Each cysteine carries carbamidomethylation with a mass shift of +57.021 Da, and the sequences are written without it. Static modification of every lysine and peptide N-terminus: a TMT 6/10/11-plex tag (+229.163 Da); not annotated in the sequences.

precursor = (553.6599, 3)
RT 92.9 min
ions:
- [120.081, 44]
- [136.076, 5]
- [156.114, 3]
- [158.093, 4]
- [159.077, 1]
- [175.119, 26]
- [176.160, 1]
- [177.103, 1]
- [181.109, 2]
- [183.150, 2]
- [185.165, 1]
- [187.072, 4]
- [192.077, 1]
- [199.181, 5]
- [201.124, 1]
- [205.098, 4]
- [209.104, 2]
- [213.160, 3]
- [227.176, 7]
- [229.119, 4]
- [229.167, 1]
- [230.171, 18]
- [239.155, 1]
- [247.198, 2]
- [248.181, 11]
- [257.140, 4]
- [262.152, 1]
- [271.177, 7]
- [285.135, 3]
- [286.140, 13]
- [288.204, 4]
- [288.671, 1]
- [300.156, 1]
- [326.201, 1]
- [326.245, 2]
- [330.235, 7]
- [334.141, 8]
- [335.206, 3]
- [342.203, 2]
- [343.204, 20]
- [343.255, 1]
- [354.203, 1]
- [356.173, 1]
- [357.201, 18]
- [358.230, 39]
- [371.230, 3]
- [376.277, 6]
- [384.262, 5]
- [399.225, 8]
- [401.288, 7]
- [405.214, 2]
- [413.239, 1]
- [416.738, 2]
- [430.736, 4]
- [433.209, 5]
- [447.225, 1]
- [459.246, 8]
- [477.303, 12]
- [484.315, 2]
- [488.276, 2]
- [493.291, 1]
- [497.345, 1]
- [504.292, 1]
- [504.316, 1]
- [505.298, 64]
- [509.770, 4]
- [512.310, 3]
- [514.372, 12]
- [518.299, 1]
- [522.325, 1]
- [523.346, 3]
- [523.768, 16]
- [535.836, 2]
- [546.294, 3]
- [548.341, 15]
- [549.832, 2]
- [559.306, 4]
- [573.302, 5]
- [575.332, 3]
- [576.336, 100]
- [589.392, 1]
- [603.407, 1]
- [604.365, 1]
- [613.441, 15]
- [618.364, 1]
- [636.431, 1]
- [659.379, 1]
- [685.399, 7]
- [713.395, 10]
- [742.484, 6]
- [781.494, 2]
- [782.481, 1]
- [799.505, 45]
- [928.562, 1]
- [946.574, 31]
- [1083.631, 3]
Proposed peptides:
#1 QFAHFGEVILIR | 99%
Chemical formula: C76[13C]4H124N19[15N]O18
Calculated mass: 1657.9507 Da
Intensity explained: 85%
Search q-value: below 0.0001
Protein's organism: Mus musculus
Measured neutral mass: 1657.958 Da
Residues the ladder does not order: none
Matched peaks:
175.119,y1
288.204,y2
401.288,y3
514.372,y4
613.441,y5
742.484,y6
799.505,y7
946.574,y8
1083.631,y9
358.230,b1
505.298,b2
576.336,b3
713.395,b4
357.201,b4 2+
430.736,b5 2+
459.246,b6 2+
523.768,b7 2+
573.302,b8 2+
158.093,y1-NH3
271.177,y2-NH3
384.262,y3-NH3
497.345,y4-NH3
781.494,y7-H2O
782.481,y7-NH3
928.562,y8-H2O
488.276,b2-NH3
559.306,b3-NH3
330.235,a1
477.303,a2
548.341,a3
685.399,a4
159.077,GE-CO internal
177.103,FG-CO internal
181.109,AH-CO internal
185.165,VI-CO internal
187.072,GE internal
199.181,IL-CO internal
201.124,EV-CO internal
205.098,FG internal
209.104,AH internal
213.160,VI internal
227.176,IL internal
229.119,EV internal
257.140,HF-CO internal
285.135,HF internal
286.140,GEV internal
326.245,VIL internal
334.141,FGE internal
342.203,EVI internal
356.173,FAH internal
399.225,GEVI internal
433.209,FGEV internal
120.081,imm F
230.171,intact tag

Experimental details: The specimen is from Mus musculus. Experimental condition: material: spinal cord, Triton X-100 insoluble fraction; extract: 0.5% Triton X-100 insoluble fraction. Cleaved with trypsin. Acquisition was done on Orbitrap Fusion Lumos.